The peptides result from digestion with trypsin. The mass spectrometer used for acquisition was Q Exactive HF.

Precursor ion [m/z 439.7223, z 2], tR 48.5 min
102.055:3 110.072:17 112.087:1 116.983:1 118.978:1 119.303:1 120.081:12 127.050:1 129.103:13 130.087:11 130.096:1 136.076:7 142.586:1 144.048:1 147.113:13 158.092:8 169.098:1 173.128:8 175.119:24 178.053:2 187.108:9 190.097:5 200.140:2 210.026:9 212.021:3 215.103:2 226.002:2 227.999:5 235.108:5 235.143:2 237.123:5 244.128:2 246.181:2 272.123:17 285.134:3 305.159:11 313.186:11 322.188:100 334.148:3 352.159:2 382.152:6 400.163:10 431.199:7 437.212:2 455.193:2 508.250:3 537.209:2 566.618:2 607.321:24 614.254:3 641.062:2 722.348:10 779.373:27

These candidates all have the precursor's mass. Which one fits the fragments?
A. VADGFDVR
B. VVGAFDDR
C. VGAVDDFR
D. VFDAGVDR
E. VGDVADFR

The answer is E.

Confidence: 99%
Explained peaks:
R-NH3 immonium 112.087
F immonium 120.081
a2+ 129.103
y1-NH3+ 158.092
y1+ 175.119
int(DV-CO) 187.108
int(DV) 215.103
a3+ 244.128
b3+ 272.123
y2-NH3+ 305.159
y2+ 322.188
y3+ 437.212
y4+ 508.250
y5+ 607.321
y6+ 722.348
y7+ 779.373